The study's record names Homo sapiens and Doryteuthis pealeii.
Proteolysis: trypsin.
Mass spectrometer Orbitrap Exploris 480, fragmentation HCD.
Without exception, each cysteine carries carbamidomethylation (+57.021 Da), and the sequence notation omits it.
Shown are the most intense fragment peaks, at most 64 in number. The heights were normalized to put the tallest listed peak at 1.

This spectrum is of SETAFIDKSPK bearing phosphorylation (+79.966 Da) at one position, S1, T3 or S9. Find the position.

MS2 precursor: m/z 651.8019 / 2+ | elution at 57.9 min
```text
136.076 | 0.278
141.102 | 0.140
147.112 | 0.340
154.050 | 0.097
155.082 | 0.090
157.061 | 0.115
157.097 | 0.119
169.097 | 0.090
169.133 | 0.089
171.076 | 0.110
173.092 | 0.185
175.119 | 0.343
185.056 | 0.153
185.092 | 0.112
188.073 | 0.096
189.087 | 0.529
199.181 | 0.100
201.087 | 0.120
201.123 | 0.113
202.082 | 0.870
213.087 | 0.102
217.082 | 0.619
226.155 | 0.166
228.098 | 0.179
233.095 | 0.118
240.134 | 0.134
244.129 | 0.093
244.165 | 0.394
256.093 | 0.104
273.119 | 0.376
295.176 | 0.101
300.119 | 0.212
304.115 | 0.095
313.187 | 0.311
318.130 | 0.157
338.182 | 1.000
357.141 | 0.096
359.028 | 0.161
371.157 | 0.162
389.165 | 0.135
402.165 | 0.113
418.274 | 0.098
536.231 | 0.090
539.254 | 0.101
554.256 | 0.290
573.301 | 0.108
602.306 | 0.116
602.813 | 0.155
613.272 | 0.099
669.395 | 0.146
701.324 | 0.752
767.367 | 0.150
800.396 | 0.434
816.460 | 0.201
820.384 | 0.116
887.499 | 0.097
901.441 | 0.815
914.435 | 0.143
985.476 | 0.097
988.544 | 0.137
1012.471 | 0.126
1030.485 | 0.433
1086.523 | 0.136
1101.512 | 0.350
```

It is S9, and not T3, that fits b3 at 318.130, y6 at 767.367 and y7 at 914.435. The evidence from b2 at 217.082, b3 at 318.130 and y6 at 767.367 fits S9 and not S1. S9 is the site: SETAFIDKS(+79.97)PK.

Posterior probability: 0.99
Fragment ions:
m/z 217.082: b2
m/z 189.087: a2
m/z 244.165: y2
m/z 147.112: y1
m/z 313.187: y3-H3PO4
m/z 300.119: b3-H2O
m/z 816.460: y7-H3PO4
m/z 226.155: y2-H2O
m/z 371.157: b4-H2O
m/z 318.130: b3
m/z 602.813: p-H3PO4^2
m/z 767.367: y6
m/z 669.395: y6-H3PO4
m/z 914.435: y7
m/z 988.544: y9-H3PO4
m/z 1086.523: y9
m/z 389.165: b4
m/z 539.254: y4
m/z 985.476: y8
m/z 887.499: y8-H3PO4
m/z 536.231: b5